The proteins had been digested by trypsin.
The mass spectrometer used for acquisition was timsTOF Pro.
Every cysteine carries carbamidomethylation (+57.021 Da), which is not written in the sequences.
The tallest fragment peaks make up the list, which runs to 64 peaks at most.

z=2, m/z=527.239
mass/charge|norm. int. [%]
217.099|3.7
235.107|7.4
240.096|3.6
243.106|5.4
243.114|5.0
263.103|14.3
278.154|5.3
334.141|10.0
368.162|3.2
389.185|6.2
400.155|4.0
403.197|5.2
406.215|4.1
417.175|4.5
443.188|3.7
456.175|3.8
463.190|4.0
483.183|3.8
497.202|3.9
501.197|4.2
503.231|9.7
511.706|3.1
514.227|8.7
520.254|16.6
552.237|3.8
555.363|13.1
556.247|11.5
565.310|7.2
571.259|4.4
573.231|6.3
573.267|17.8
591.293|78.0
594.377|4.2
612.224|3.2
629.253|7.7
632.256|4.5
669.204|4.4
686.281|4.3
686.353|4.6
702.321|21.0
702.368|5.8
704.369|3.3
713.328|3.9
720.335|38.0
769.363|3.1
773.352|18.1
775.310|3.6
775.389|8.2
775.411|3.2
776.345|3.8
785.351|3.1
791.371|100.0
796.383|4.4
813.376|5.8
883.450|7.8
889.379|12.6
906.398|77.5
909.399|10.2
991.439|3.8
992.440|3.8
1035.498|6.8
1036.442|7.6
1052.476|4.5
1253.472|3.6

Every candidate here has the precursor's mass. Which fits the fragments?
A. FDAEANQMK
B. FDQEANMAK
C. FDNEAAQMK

The answer is A.

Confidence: confident
Annotated peaks:
235.107  a2
263.103  b2
278.154  y2
334.141  b3
389.185  y3-NH3
406.215  y3
443.188  int. EANQ
463.190  b4
503.231  y4-NH3
520.254  y4
591.293  y5
702.321  y6-H2O
720.335  y6
773.352  y7-H2O
791.371  y7
889.379  y8-NH3
906.398  y8